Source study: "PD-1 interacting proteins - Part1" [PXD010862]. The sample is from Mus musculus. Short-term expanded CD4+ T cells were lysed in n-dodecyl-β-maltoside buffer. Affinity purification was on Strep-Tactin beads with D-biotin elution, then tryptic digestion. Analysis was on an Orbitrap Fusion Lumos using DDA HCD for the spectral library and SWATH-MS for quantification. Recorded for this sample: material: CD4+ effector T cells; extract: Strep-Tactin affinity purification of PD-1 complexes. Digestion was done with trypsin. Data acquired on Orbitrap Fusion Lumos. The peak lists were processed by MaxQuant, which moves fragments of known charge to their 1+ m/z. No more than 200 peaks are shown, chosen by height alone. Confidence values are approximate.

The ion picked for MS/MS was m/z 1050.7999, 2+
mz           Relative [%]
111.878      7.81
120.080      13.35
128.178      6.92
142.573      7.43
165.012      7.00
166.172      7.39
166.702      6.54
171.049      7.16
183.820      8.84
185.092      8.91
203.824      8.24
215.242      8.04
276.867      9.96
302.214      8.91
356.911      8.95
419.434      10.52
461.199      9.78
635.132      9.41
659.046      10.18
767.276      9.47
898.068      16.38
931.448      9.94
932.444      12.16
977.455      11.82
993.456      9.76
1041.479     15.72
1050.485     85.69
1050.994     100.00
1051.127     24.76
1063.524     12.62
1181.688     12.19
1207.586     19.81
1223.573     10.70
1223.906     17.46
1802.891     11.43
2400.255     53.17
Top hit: no reliable match
Neutral mass: 2099.585 Da